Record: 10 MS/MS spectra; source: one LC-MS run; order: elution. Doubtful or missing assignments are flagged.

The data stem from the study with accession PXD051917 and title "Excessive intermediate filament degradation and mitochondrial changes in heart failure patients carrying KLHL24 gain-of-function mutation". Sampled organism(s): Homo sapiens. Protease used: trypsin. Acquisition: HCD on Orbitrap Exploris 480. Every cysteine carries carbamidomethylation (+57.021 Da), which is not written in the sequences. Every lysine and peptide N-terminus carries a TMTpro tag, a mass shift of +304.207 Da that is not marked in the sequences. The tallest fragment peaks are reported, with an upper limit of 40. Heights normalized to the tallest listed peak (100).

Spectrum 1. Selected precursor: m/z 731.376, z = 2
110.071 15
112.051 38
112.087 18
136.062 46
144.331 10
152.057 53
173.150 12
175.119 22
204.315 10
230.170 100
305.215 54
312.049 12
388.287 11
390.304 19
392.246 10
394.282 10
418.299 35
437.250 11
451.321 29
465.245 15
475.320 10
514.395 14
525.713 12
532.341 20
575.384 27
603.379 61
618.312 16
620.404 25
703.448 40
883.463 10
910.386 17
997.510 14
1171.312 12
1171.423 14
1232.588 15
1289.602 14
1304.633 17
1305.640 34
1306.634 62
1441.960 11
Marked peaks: y1 = 451.321; y5 = 883.463; y6 = 997.510; b1 = 465.245; b5 = 910.386; a1 = 437.250; whole tag = 305.215
Peptide candidates:
#1 CNCGNTK - probable, 90%

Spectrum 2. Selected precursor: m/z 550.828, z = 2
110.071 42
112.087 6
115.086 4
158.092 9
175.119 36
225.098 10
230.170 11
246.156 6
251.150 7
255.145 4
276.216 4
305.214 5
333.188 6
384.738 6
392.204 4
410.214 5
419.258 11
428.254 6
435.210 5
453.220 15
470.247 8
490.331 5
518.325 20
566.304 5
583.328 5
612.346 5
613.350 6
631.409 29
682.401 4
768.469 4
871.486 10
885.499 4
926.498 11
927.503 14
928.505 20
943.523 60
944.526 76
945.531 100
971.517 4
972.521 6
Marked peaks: y1 = 175.119; y2 = 246.156; y3 = 333.188; y4 = 470.247; y5 = 583.328; y6 = 682.401; b1 = 419.258; b2 = 518.325; b3 = 631.409; b4 = 768.469; b4++ = 384.738; b5++ = 428.254; y1-NH3 = 158.092; y4-NH3 = 453.220; y5-NH3 = 566.304; a2 = 490.331; imm H = 110.071; imm R-NH3 = 112.087; whole tag = 305.214
Peptide candidates:
#1 NVLHSAR - secure, 99%

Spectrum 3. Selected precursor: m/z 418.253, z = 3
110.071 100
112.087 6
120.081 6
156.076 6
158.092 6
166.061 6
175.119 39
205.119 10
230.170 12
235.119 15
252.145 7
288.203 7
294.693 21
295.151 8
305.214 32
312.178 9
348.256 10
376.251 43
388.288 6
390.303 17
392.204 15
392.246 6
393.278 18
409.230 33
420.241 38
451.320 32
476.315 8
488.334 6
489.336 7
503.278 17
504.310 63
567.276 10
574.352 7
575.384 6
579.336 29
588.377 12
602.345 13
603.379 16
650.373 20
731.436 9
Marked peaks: y1 = 175.119; y2 = 312.178; y3 = 409.230; y3++ = 205.119; y5 = 579.336; y6 = 650.373; b1 = 376.251; b2 = 504.310; b3 = 603.379; b5 = 731.436; y1-NH3 = 158.092; y2-NH3 = 295.151; y3-NH3 = 392.204; a1 = 348.256; a2 = 476.315; a3 = 575.384; int. PH = 235.119; imm H = 110.071; imm R-NH3 = 112.087; whole tag = 305.214
Peptide candidates:
#1 AQVAGLPHR - secure, 99%

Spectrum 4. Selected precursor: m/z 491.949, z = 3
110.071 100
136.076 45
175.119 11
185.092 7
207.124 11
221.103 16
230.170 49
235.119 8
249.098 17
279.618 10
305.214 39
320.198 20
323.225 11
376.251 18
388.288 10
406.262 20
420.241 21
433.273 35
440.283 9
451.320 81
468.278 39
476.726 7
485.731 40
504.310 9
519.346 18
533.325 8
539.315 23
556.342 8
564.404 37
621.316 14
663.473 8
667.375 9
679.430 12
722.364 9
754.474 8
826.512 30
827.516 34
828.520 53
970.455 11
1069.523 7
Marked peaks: y1 = 175.119; b1 = 406.262; b2 = 519.346; whole tag = 305.214
Peptide candidates:
#1 TLPSSGPQNLR - favoured, 65%
#2 another sequence or form - outside chance, 35%

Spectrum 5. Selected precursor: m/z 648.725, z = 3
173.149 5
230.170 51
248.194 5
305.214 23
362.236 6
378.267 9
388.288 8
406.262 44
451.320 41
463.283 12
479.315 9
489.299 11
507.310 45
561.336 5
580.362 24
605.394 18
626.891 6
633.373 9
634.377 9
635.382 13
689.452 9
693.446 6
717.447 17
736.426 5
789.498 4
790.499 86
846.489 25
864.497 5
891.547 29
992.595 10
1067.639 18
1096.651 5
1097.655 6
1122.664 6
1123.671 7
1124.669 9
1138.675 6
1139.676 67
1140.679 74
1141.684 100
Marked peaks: y1 = 451.320; y3 = 605.394; a1 = 406.262; whole tag = 305.214
Peptide candidates:
#1 ESDASKIPGK - uncertain, 60%
#2 GCKVTLPEK - outside chance, 15%
#3 another sequence or form - outside chance, 25%

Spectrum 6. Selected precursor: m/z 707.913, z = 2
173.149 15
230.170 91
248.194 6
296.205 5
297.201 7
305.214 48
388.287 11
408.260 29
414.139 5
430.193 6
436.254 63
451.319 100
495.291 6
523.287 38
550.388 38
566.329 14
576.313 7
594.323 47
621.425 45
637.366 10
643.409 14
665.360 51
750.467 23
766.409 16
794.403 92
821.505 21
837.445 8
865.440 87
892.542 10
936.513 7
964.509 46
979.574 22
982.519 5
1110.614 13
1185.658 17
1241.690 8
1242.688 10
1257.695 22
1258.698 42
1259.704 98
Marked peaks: y1 = 451.319; y2 = 550.388; y3 = 621.425; y4 = 750.467; y5 = 821.505; y6 = 892.542; y7 = 979.574; b1 = 436.254; b2 = 523.287; b3 = 594.323; b4 = 665.360; b5 = 794.403; b6 = 865.440; b7 = 964.509; b3-H2O = 576.313; a1 = 408.260; a2 = 495.291; a3 = 566.329; a4 = 637.366; a5 = 766.409; a6 = 837.445; a7 = 936.513; whole tag = 305.214
Peptide candidates:
#1 MSAAEAVK - secure, 99%

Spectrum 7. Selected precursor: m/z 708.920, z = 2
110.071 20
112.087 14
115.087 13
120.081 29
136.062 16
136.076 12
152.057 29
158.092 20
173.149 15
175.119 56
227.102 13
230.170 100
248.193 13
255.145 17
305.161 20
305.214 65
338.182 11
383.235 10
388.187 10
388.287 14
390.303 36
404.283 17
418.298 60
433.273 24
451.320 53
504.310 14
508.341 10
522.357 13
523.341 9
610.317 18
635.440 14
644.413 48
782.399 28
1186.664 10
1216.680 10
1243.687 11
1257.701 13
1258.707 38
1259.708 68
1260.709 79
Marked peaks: y1 = 451.320; y2 = 522.357; y3 = 635.440; b1 = 433.273; b2 = 504.310; b4 = 782.399; imm Y = 136.076; whole tag = 305.214
Peptide candidates:
#1 QAYDLAK - probable, 85%
#2 another sequence or form - outside chance, 15%

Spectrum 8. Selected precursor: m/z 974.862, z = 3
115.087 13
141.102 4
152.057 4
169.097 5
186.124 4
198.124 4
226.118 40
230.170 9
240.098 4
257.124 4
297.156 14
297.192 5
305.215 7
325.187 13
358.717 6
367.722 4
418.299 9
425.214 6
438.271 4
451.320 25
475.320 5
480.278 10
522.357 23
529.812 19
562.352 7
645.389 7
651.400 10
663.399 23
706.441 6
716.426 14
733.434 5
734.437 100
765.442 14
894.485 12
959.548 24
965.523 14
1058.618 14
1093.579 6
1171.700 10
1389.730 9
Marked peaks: y1 = 451.320; y2 = 522.357; y3 = 651.400; y4 = 765.442; y5 = 894.485; y6 = 965.523; y7 = 1093.579; y10 = 1389.730; b1 = 418.299; b2 = 475.320; b3 = 562.352; b4 = 663.399; b5 = 734.437; b7 = 959.548; b8 = 1058.618; b9 = 1171.700; b4-H2O = 645.389; b5-H2O = 716.426; a5 = 706.441; int. AP-CO = 141.102; int. AP = 169.097; int. PQ-CO = 198.124; int. PQ = 226.118; int. QQ = 257.124; int. APQ = 297.156; int. PQV = 325.187; int. PAQQ = 425.214; int. PQVL = 438.271; whole tag = 305.215
Peptide candidates:
#1 LGSTAPQVLSTSSPAQQAENEAK - secure, 99%

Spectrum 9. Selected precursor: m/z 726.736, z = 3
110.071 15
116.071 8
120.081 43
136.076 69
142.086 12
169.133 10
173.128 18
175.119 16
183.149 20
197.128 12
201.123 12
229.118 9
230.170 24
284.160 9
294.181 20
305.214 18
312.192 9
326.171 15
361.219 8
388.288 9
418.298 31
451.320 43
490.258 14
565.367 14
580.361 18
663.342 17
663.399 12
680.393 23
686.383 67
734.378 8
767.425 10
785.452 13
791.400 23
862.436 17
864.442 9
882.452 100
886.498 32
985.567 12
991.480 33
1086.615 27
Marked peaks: y1 = 175.119; y3 = 361.219; y4 = 490.258; y6 = 686.383; y7 = 785.452; y8 = 886.498; y9 = 985.567; y10 = 1086.615; b1 = 418.298; b2 = 565.367; b3 = 680.393; b4 = 767.425; b5 = 882.452; b5-H2O = 864.442; int. VP-CO = 169.133; int. TV-CO = 173.128; int. VP = 197.128; int. TV = 201.123; int. VE = 229.118; int. PIT-H2O = 294.181; int. PIT = 312.192; int. DPI = 326.171; imm F = 120.081; whole tag = 305.214
Peptide candidates:
#1 LFDSDPITVTVPVEVSR - secure, 99%

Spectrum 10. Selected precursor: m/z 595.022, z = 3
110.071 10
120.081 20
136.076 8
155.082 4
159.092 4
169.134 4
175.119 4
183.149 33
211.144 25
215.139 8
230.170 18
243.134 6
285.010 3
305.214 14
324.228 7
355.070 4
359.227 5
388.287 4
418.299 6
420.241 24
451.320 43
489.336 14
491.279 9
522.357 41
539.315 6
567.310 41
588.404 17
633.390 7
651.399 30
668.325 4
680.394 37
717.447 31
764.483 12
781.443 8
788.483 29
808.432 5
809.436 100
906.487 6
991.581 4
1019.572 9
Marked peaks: y1 = 451.320; y2 = 522.357; y3 = 651.399; y4 = 764.483; b1 = 420.241; b2 = 567.310; b3 = 680.394; b4 = 809.436; b5 = 906.487; b6 = 1019.572; y3-H2O = 633.390; a2 = 539.315; a4 = 781.443; a6 = 991.581; int. PL-CO = 183.149; int. PL = 211.144; int. LE-CO = 215.139; int. LE = 243.134; int. PLL = 324.228; imm F = 120.081; whole tag = 305.214
Peptide candidates:
#1 DFLEPLLEAK - secure, 99%